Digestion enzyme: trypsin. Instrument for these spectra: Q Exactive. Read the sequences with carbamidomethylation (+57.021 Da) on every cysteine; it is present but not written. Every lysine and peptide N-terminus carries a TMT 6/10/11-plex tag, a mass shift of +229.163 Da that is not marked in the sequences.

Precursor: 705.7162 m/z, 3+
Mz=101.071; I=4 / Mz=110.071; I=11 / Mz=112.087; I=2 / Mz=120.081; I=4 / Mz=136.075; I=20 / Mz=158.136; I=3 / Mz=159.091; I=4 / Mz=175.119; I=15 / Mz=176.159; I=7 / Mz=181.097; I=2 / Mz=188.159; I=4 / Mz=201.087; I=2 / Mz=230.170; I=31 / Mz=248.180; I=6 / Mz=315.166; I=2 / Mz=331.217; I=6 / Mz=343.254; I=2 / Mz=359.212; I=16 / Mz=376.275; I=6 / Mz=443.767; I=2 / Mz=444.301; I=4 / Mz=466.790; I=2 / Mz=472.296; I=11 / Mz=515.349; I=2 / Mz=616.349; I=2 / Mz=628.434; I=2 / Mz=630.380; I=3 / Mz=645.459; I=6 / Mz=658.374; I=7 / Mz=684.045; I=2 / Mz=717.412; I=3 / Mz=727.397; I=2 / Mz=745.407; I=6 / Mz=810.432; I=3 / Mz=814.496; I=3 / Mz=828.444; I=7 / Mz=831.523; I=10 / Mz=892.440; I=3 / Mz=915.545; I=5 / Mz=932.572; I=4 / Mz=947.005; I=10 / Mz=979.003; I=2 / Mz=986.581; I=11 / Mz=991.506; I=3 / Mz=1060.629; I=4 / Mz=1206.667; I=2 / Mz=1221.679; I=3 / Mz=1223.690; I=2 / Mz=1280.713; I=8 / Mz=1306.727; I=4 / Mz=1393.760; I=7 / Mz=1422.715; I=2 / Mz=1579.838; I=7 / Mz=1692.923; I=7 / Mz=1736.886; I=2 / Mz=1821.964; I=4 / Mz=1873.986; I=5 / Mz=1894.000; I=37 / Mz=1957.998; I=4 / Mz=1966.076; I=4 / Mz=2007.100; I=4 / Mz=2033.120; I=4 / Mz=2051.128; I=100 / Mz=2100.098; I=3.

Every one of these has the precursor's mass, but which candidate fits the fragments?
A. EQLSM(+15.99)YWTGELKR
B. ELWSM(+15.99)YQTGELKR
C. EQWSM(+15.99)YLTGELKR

B; ELWSM(+15.99)YQTGELKR. b and y ions that find a matching peak: 6 for A, 12 for B and 6 for C.

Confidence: very high, 99%
Matched peaks: {"101.071": "immonium Q", "112.087": "immonium R-NH3", "136.075": "immonium Y", "159.091": "immonium W", "175.119": "y1", "230.170": "tag ion", "331.217": "a1", "359.212": "b1", "444.301": "a2", "466.790": "y6++", "472.296": "b2", "515.349": "y2-NH3", "628.434": "y3-NH3", "630.380": "a3", "645.459": "y3", "658.374": "b3", "717.412": "a4", "727.397": "b4-H2O", "745.407": "b4", "814.496": "y5-NH3", "828.444": "b5-CH4SO", "831.523": "y5", "892.440": "b5", "915.545": "y6-NH3", "932.572": "y6", "991.506": "b6-CH4SO", "1060.629": "y7", "1206.667": "y8-NH3", "1223.690": "y8", "1306.727": "y9-CH4SO", "1393.760": "y10-CH4SO", "1579.838": "y11-CH4SO", "1692.923": "y12-CH4SO"}